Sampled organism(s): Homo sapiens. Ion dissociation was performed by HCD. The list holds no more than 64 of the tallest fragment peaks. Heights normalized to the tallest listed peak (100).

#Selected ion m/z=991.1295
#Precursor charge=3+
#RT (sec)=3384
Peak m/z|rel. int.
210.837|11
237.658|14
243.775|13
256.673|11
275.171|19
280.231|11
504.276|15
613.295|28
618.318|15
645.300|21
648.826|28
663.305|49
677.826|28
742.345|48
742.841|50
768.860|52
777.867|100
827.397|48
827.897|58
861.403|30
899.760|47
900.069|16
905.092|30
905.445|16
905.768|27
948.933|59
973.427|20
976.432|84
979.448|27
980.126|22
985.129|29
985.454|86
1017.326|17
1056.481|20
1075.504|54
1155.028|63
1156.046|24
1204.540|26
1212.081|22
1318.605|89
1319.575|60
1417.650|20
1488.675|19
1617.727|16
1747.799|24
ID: EEPGHIPTQHVEEAVNEVDNENTQQK
Match probability: 99%
Elemental formula: C123H191N37O49 | Intensity explained: 72% | Cleavages seen: 14 of 25 | Neutral mass: 2970.367 Da | Residues the ladder does not order: P3-I6, P7-T8, Q9-V11, D19-E21, T23-Q24, Q25-K26
Annotated peaks:
275.171: y(2)
504.276: y(4)
613.295: b(11)(2+)
618.318: y(5)
645.300: b(6)-H2O
663.305: b(6)
677.826: b(12)(2+)
742.345: b(13)(2+)
742.841: b(13)(2+) iso1
768.860: b(14)-H2O(2+)
777.867: b(14)(2+)
827.397: b(15)(2+)
827.897: b(15)(2+) iso1
861.403: b(8)
905.092: y(24)(3+)
948.933: b(17)(2+)
976.432: y(8)
985.129: p-H2O(3+)
985.454: p-NH3(3+)
1075.504: y(9)
1155.028: y(20)(2+)
1204.540: y(10)
1318.605: y(11)
1417.650: y(12)
1488.675: y(13)
1617.727: y(14)